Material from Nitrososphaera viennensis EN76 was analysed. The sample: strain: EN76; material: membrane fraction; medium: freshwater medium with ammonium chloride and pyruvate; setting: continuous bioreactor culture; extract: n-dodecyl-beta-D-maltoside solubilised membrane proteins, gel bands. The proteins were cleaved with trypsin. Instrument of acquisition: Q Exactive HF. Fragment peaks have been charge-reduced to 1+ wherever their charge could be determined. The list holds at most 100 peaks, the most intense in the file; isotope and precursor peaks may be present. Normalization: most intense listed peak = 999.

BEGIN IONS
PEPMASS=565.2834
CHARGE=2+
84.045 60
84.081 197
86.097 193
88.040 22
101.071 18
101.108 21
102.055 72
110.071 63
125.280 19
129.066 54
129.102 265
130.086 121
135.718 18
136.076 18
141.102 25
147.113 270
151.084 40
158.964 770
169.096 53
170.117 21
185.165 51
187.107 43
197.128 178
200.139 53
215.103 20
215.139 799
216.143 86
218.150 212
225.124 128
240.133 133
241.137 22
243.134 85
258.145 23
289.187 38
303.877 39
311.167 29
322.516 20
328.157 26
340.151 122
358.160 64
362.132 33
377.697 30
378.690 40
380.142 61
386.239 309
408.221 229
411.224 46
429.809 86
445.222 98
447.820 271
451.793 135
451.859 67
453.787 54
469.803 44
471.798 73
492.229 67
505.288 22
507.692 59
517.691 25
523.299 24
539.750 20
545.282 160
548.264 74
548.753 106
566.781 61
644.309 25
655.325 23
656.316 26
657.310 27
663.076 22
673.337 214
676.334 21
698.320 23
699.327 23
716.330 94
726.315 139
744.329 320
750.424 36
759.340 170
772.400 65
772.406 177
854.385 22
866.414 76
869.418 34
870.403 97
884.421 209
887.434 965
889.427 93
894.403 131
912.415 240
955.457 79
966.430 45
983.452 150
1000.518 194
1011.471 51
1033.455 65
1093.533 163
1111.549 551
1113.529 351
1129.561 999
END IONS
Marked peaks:
mz,ion
147.113,y(1)
218.150,y(2)
289.187,y(3)
386.239,y(4)
523.299,y(5)
750.424,y(7)
887.434,y(8)
1000.518,y(9)
243.134,b(2)
380.142,b(3)
744.329,b(6)
912.415,b(8)
983.452,b(9)
492.229,b(9)²⁺
129.102,y(1)-H2O
130.086,y(1)-NH3
200.139,y(2)-H2O
869.418,y(8)-H2O
870.403,y(8)-NH3
225.124,b(2)-H2O
362.132,b(3)-H2O
726.315,b(6)-H2O
894.403,b(8)-H2O
966.430,b(9)-NH3
102.055,a(1)
215.139,a(2)
716.330,a(6)
884.421,a(8)
955.457,a(9)
1129.561,prec
240.133,int. PAA
84.045,imm. E-H2O
84.081,imm. K-NH3
86.097,imm. L/I
101.071,imm. Q
101.108,imm. K
110.071,imm. H
216.143,a(2) isotope
241.137,int. PAA isotope
Proposed peptide: EIDVQHPAAK and a sodium ion in place of a proton (+21.982 Da), position not fixed by the fragments
Confidence: fairly high
Neutral mass: 1128.552 Da